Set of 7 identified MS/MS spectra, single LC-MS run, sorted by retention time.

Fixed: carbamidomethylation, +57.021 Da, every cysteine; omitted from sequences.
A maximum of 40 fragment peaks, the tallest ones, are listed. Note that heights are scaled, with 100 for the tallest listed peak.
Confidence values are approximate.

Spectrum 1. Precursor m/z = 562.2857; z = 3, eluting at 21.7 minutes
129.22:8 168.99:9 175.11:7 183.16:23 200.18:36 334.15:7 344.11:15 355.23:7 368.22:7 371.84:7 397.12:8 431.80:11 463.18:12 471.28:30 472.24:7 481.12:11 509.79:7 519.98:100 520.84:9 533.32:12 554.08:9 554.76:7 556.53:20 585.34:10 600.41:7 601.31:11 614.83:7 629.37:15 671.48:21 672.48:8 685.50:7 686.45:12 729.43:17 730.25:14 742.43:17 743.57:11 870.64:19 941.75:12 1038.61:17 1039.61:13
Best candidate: QVSGSGMPAGAAAEPAKR, probability 99%
Formula: C69H117N23O24S
Error: -0.6 ppm
Observed mass: 1683.835 Da
Order not fixed by the main ion series: Q1-V2, S3-G6, G10-A11, E14-K17
Peaks accounted for: 175.11: y1, 600.41: y5, 671.48: y6, 742.43: y7, 371.84: y7++, 870.64: y9, 941.75: y10, 1038.61: y11, 519.98: y11++, 585.34: y12++, 729.43: y16++, 355.23: b4-NH3, 629.37: b7-H2O, 200.18: a2, 463.18: b11-H2O++ or y10-NH3++, 471.28: y4 or y10++, 556.53: precursor-H2O+++, 672.48: y6 13C, 1039.61: y11 13C

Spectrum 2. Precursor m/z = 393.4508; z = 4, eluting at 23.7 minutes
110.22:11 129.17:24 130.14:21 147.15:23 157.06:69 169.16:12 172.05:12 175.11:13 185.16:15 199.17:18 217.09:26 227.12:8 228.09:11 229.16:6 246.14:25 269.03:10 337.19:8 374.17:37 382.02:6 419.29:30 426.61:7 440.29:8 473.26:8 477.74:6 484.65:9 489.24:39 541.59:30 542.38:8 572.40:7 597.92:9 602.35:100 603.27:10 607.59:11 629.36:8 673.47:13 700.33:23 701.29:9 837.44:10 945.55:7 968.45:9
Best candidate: MLLMHANNREDVK, probability 99%
Formula: C65H111N21O20S2
Error: -0.9 ppm
From protein: Elongation factor G (fusA, A9W4P8)
Observed mass: 1569.774 Da
Order not fixed by the main ion series: M1-L3, A6-D11
Peaks accounted for: 147.15: y1, 246.14: y2, 945.55: y8, 607.59: y10++, 489.24: b4, 129.17: y1-H2O, 629.36: y5-NH3, 227.12: b2-H2O, 217.09: a2, 228.09: y2-H2O or b2-NH3, 541.59: b9++ or y9++, 110.22: immonium H

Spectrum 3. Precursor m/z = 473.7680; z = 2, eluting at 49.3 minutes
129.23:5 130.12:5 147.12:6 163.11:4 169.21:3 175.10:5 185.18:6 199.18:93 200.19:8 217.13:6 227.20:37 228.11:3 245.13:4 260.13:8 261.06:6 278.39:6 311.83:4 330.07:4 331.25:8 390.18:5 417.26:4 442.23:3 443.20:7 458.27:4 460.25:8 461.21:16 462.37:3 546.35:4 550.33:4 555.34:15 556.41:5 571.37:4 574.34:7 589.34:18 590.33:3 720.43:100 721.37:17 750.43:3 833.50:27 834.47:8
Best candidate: ILMEEALK, probability 99%
Formula: C42H75N9O13S
Error: +1.0 ppm
Observed mass: 945.521 Da
Order not fixed by the main ion series: none
Peaks accounted for: 147.12: y1, 260.13: y2, 331.25: y3, 460.25: y4, 589.34: y5, 720.43: y6, 833.50: y7, 417.26: y7++, 227.20: b2, 442.23: y4-H2O, 443.20: y4-NH3, 571.37: y5-H2O, 199.18: a2, 590.33: y5 13C, 721.37: y6 13C, 834.47: y7 13C

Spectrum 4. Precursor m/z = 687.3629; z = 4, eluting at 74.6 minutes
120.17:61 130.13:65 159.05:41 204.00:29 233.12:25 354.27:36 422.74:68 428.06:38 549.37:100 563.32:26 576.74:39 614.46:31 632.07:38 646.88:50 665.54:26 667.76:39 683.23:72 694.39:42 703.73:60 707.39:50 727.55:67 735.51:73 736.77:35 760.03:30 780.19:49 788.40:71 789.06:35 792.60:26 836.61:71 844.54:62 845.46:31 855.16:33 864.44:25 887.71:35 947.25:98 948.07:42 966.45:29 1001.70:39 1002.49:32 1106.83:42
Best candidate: [Gln->pyro-Glu]-QLRPAWTFSTGLLNGHEGAPLVVDGK, probability 90%
Formula: C125H192N34O36
Error: -0.5 ppm
Observed mass: 2745.422 Da
Order not fixed by the main ion series: Q1-A5, F8-T10, N14-A19, P20-D24, G25-K26
Peaks accounted for: 204.00: y2, 727.55: y7, 646.88: y13++, 703.73: y14++, 760.03: y15++, 788.40: y16++, 549.37: b5, 735.51: b6, 836.61: b7, 665.54: y20-H2O+++, 683.23: precursor-H2O++++, 120.17: immonium F, 159.05: immonium W

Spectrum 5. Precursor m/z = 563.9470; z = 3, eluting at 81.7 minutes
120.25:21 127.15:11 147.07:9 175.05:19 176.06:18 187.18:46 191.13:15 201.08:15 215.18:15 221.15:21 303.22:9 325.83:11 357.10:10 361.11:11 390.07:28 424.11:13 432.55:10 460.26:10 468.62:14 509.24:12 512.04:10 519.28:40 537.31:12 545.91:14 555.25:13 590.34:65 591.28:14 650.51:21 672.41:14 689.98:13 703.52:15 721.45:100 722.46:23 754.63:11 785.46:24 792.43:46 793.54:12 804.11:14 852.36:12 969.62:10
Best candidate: FTPPDNLLAMAESGAR, probability 99%
Formula: C73H116N20O24S
Error: -0.0 ppm
From protein: enoyl-CoA hydratase (TK0001_2491, A0A2N9AP60)
Observed mass: 1688.819 Da
Order not fixed by the main ion series: F1-N6, E12-S13, G14-A15
Peaks accounted for: 175.05: y1, 303.22: y3, 519.28: y5, 590.34: y6, 792.43: y8, 672.41: b6, 785.46: b7, 969.62: b9, 221.15: a2, 721.45: y7 or y14++, 591.28: y6 13C, 793.54: y8 13C

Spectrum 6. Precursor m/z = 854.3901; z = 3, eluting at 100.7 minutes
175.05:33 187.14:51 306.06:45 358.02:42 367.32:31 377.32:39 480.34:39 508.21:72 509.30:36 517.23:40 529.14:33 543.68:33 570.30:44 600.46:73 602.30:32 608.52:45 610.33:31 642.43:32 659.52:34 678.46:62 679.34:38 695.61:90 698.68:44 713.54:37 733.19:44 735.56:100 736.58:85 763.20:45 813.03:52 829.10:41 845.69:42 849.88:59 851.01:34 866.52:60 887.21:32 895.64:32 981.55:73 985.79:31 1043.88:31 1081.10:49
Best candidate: SAQETAAMLTTFNDVDMGAVMAMR, probability 90%
Formula: C105H173N29O37S4
Error: +2.1 ppm
Observed mass: 2560.148 Da
Order not fixed by the main ion series: S1-T5, M8-V15, A19-V20
Peaks accounted for: 175.05: y1, 306.06: y2, 377.32: y3, 508.21: y4, 678.46: y6, 735.56: y7, 866.52: y8, 981.55: y9, 517.23: b5, 659.52: b7

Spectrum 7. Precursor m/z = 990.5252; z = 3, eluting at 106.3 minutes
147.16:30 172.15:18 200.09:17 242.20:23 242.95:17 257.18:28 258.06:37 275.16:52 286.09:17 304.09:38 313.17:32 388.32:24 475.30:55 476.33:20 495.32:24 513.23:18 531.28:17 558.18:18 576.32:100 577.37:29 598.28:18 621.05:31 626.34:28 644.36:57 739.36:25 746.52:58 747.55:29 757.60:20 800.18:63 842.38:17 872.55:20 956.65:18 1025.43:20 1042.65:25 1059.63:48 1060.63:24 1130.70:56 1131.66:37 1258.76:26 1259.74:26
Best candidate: STDLGGLLDGISNGVQAIQAANQGITSIQK, probability 99%
Formula: C125H213N37O46
Error: +2.4 ppm
Observed mass: 2968.554 Da
Order not fixed by the main ion series: S1-D3, L4-G6, G10-A17, A21-Q23, G24-I25
Peaks accounted for: 147.16: y1, 275.16: y2, 388.32: y3, 475.30: y4, 576.32: y5, 746.52: y7, 1059.63: y10, 1130.70: y11, 1258.76: y12, 304.09: b3, 531.28: b6, 644.36: b7, 757.60: b8, 872.55: b9, 800.18: b17++, 257.18: y2-H2O, 286.09: b3-H2O, 513.23: b6-H2O, 626.34: b7-H2O, 739.36: b8-H2O, 1042.65: b11 or y10-NH3, 476.33: y4 13C, 577.37: y5 13C, 747.55: y7 13C, 1060.63: y10 13C, 1131.66: y11 13C

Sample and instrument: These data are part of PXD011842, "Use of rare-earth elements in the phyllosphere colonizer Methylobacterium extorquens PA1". Biological source: Methylorubrum extorquens PA1. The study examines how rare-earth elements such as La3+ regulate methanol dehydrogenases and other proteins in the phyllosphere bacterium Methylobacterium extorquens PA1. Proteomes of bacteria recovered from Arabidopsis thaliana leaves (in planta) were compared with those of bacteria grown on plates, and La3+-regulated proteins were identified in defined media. For digestion, trypsin was used. The spectra come from Orbitrap Fusion, and fragmentation was by HCD. MS2 resolution: low (0.5 m/z tolerance).